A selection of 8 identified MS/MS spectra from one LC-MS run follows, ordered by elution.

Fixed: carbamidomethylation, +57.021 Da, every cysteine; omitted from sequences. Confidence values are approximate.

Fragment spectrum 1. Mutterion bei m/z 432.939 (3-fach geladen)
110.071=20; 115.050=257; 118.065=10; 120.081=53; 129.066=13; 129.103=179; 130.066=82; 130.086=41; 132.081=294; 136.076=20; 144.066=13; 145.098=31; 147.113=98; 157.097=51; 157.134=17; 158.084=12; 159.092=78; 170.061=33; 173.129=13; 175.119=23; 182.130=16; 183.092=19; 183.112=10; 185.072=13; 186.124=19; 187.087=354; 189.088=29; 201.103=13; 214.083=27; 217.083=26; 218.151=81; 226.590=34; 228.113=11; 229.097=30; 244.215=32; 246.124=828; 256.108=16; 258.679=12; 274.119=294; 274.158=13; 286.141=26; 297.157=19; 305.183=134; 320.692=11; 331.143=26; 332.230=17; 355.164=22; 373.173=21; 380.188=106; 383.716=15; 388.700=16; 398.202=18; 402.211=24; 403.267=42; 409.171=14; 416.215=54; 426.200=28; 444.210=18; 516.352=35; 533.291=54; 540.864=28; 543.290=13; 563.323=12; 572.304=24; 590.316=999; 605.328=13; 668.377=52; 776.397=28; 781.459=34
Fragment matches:
147.11,y1
332.23,y3
403.27,y4
516.35,y5
258.68,y5++
540.86,y10++
217.08,b2
668.38,b6
781.46,b7
129.10,y1-H2O
130.09,y1-NH3
228.11,b4-NH3++
189.09,a2
Candidate peptides:
1. DTVRPVILAGKK [90%]
Another precursor seems to contribute: SWGVESAK, charge 2, m/z 432.22; its peaks: y2 218.15, b2 274.12, y3 305.18, b3 331.14, y5 533.29, y6 590.32, y7 776.40

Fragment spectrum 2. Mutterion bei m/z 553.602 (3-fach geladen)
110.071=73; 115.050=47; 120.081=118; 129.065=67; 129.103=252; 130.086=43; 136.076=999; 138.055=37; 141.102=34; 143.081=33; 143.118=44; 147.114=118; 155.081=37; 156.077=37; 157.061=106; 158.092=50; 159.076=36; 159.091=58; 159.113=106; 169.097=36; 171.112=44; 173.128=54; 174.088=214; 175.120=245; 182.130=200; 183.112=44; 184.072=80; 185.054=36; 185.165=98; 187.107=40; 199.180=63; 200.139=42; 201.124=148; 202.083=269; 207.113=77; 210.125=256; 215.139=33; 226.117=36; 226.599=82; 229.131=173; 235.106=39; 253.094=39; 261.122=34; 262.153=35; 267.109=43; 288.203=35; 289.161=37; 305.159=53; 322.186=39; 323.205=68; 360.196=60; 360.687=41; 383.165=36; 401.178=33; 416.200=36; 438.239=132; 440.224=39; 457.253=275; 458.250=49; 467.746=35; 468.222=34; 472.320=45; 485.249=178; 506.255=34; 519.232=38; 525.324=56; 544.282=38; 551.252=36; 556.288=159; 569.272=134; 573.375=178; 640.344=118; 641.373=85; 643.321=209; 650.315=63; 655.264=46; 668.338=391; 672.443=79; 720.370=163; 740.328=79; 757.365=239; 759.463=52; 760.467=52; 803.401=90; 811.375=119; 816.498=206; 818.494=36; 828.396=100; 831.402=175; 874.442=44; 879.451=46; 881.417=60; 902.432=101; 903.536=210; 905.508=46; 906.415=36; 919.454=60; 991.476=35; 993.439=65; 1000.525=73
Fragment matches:
175.12,y1
322.19,y2
485.25,y3
556.29,y4
643.32,y5
757.37,y6
828.40,y7
991.48,y8
401.18,b3
569.27,b5
668.34,b6
831.40,b7
416.20,b7++
902.43,b8
158.09,y1-NH3
305.16,y2-NH3
468.22,y3-NH3
740.33,y6-NH3
811.38,y7-NH3
383.17,b3-H2O
551.25,b5-H2O
650.32,b6-H2O
640.34,a6
803.40,a7
874.44,a8
440.22,internal DRPA
120.08,imm F
136.08,imm Y
Candidate peptides:
1. EDRPAVYANSAYFR [99%]

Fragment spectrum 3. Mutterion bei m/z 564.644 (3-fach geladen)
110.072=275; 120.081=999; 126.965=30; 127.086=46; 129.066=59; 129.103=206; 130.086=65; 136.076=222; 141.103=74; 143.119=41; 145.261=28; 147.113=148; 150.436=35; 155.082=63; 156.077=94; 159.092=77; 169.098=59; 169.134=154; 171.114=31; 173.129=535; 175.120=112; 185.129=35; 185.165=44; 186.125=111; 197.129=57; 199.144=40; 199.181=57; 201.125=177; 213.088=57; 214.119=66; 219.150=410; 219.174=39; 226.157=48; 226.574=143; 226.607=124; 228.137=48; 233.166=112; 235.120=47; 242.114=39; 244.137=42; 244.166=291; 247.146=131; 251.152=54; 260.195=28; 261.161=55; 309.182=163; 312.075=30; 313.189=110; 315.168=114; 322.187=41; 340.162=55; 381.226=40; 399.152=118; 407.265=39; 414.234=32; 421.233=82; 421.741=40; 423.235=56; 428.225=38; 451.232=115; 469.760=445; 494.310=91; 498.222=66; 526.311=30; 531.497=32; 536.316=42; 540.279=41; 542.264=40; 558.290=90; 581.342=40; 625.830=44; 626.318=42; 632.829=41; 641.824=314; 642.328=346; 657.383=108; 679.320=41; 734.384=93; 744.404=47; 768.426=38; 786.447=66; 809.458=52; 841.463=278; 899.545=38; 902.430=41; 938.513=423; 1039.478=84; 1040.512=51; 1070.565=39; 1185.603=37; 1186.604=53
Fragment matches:
147.11,y1
260.20,y2
494.31,y4
581.34,y5
744.40,y6
841.46,y7
421.23,y7++
938.51,y8
469.76,y8++
201.13,b2
315.17,b3
414.23,b4
558.29,b6
129.10,y1-H2O
130.09,y1-NH3
540.28,b6-H2O
173.13,a2
242.11,internal SGP
542.26,internal PPYSP
679.32,internal PPYSPH
110.07,imm H
136.08,imm Y
Candidate peptides:
1. SLNVSGPVPPYSPHLK [99%]

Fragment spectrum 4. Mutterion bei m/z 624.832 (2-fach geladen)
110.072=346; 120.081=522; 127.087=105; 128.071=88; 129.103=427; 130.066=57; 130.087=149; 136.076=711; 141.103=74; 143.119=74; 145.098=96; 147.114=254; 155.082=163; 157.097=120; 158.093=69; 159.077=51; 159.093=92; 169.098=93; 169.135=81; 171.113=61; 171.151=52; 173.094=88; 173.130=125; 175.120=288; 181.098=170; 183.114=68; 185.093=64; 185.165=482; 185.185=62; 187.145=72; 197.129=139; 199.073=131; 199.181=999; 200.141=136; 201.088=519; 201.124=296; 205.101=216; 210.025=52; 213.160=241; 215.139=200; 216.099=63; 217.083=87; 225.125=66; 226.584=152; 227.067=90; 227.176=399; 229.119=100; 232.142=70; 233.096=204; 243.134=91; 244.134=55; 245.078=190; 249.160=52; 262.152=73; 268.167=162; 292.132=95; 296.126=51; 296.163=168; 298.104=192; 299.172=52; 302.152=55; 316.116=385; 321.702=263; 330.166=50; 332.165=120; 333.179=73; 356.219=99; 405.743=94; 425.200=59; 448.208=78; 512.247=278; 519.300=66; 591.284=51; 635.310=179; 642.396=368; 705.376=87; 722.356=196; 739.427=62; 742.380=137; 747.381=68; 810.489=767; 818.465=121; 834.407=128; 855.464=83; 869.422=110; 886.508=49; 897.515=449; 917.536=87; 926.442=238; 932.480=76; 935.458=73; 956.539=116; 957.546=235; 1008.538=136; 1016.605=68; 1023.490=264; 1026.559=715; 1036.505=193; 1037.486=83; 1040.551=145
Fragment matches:
147.11,y1
333.18,y3
448.21,y4
747.38,y6
834.41,y7
935.46,y8
1036.51,y9
213.16,b2
129.10,y1-H2O
130.09,y1-NH3
185.17,a2
159.09,imm W
Candidate peptides:
1. VLTTSWIDGEK [90%]

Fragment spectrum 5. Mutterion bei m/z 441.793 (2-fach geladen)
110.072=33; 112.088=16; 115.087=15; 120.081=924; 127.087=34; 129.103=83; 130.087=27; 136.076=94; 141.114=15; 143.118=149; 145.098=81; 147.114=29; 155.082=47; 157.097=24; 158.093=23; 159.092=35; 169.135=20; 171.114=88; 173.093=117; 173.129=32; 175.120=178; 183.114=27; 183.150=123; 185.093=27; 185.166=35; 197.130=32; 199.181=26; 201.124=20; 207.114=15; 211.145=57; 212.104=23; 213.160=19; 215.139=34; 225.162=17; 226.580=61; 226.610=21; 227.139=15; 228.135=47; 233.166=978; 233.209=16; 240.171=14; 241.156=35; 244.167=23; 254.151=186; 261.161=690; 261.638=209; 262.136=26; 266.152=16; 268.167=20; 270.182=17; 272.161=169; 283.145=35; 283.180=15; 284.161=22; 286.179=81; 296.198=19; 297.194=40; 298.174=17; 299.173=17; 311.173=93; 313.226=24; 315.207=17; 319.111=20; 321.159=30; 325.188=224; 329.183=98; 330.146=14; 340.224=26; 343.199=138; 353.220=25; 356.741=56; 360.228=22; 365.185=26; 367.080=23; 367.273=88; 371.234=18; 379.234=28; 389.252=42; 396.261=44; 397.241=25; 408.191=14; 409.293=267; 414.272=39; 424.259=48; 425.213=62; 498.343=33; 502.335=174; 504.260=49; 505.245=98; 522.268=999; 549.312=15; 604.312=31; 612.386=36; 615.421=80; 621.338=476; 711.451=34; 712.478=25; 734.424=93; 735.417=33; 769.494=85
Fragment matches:
175.12,y1
389.25,y3
502.34,y4
615.42,y5
712.48,y6
356.74,y6++
769.49,y7
171.11,b2
268.17,b3
158.09,y1-NH3
143.12,a2
240.17,a3
112.09,imm R-NH3
Candidate peptides:
1. LGPIITLR [90%]

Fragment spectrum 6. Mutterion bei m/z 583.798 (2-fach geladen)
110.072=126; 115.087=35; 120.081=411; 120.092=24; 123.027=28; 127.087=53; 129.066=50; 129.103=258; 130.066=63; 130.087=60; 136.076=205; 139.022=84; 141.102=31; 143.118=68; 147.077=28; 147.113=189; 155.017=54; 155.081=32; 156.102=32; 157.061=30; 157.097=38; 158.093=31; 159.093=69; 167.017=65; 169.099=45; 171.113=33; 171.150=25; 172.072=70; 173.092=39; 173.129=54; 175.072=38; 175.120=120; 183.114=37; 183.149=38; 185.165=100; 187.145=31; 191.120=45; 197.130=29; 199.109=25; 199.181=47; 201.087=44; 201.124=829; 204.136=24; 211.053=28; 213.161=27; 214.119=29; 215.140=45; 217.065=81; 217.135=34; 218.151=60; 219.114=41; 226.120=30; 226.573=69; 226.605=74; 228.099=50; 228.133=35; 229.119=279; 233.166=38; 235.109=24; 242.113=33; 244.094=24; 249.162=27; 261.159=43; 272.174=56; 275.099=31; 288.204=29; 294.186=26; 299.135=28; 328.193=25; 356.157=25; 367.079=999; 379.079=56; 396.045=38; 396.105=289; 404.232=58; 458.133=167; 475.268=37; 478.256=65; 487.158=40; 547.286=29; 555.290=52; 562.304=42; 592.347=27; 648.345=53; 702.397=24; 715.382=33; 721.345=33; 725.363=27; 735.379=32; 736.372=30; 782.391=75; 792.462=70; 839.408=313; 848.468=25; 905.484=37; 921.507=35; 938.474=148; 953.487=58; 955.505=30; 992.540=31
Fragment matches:
147.11,y1
218.15,y2
404.23,y3
475.27,y4
562.30,y5
725.36,y6
782.39,y7
839.41,y8
938.47,y9
229.12,b2
328.19,b3
129.10,y1-H2O
130.09,y1-NH3
201.12,a2
214.12,internal VGG
136.08,imm Y
159.09,imm W
Candidate peptides:
1. DIVGGYSAWAK [99%]
Another precursor seems to contribute: SSAESLFNLAK, charge 2, m/z 583.81; its peaks: b2 175.07, y5 592.35, y7 792.46, y8 921.51, y9 992.54

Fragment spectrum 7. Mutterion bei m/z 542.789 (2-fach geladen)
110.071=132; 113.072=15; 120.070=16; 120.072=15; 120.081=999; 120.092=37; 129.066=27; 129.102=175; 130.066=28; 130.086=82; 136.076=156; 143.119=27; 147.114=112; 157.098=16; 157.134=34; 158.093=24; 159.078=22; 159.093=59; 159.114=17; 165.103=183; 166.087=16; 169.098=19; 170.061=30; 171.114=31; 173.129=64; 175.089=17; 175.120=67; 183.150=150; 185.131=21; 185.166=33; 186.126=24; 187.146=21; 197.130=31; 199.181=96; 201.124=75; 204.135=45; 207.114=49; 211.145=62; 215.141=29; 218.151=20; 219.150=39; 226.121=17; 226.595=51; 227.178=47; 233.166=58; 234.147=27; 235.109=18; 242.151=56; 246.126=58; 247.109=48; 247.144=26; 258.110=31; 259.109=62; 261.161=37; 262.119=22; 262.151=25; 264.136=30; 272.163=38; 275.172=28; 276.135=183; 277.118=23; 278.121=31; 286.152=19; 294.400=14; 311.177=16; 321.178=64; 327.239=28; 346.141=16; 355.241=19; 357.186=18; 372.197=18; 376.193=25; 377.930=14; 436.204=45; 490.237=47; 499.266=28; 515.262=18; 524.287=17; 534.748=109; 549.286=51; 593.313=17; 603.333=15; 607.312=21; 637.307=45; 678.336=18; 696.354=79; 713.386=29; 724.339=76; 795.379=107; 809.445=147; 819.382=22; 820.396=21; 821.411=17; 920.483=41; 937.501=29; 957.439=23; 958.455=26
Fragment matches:
147.11,y1
234.15,y2
321.18,y3
436.20,y4
549.29,y5
696.35,y6
809.45,y7
937.50,y8
276.14,b2
129.10,y1-H2O
130.09,y1-NH3
678.34,y6-H2O
920.48,y8-NH3
259.11,b2-NH3
372.20,b3-NH3
120.08,imm F
Candidate peptides:
1. FQLFLDSSK [99%]

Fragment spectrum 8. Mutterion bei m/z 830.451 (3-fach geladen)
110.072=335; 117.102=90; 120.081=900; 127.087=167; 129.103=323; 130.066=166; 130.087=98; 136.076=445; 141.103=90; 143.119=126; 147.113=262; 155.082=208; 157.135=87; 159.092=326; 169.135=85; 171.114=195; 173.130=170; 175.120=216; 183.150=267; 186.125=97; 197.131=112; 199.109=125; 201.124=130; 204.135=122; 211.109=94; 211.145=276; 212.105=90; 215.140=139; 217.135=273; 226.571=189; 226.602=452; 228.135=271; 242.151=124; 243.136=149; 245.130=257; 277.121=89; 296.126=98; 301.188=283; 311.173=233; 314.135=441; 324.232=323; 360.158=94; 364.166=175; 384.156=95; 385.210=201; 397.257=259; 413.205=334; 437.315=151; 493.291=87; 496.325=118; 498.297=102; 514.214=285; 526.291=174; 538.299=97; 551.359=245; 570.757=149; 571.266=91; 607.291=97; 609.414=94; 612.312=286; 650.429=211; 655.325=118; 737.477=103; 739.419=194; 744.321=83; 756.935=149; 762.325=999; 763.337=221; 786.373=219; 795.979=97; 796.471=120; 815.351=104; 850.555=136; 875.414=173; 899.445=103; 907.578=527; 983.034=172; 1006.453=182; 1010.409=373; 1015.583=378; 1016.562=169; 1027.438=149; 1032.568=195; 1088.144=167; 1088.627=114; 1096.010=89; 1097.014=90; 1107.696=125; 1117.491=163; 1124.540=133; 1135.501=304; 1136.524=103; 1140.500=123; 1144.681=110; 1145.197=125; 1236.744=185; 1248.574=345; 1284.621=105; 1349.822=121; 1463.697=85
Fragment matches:
147.11,y1
397.26,y3
496.33,y4
609.41,y5
737.48,y6
850.56,y7
907.58,y8
1107.70,y10
1236.74,y11
1349.82,y12
795.98,y14++
155.08,b2
384.16,b4
1027.44,b9
1140.50,b10
129.10,y1-H2O
130.09,y1-NH3
607.29,b6-H2O
1010.41,b9-NH3
127.09,a2
110.07,imm H
Candidate peptides:
1. GPNDQLCNQLLESIGLQIVHLK [99%]

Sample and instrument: The sample material stems from Arabidopsis thaliana. The study asks how state transitions affect thylakoid protein turnover in Arabidopsis. In vivo 15N labelling was used to measure turnover rates in wild type Col-0 and in stn7-1 and tap38-1 knockout mutants, which are locked in State I and State II respectively. Only two wild-type runs, at labelling time points T0 and T1, are present here. Conditions of this sample: strain: Col-0; genotype: wild type; treatment: 15N metabolic labelling. Digestion: trypsin. Spectra from Orbitrap Exploris 240, fragmentation method HCD.